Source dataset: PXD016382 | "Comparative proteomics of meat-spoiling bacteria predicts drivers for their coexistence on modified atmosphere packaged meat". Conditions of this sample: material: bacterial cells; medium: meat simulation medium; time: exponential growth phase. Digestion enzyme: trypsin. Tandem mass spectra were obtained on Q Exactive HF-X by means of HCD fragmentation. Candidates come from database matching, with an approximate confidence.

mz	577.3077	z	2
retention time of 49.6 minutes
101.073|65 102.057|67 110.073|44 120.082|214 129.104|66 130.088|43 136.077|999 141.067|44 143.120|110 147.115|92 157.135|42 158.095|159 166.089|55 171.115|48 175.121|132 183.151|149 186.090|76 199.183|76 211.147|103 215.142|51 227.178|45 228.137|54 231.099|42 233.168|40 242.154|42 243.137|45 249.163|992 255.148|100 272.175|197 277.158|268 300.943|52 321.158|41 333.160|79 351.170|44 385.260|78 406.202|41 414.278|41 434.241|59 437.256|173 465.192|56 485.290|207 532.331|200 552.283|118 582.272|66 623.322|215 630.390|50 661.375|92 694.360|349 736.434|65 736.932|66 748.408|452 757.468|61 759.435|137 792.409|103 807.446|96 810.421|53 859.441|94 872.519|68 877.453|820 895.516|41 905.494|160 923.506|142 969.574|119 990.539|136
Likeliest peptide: YLESEFLPR 0.99
Mods: none | Cleavages seen: 8 of 8 | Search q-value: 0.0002 | Residues whose order the peaks leave open: none
Fragment matches: immonium E (102.06), immonium F (120.08), immonium Y (136.08), y1-NH3 (158.10), y1 (175.12), internal-LP-CO (183.15), internal-LP (211.15), internal-LE-CO (215.14), internal-LE (243.14), a2 (249.16), y2-NH3 (255.15), y2 (272.18), b2 (277.16), y3 (385.26), b3 (406.20), y4 (532.33), y5 (661.38), y6 (748.41), y7-H2O (859.44), y7 (877.45), y8 (990.54)
Probably co-isolated: NAPLEAADLIK (2+, m/z 577.83): y1 (147.12), b2 (186.09), y6 (630.39), y7 (759.44), y8 (872.52), y9 (969.57)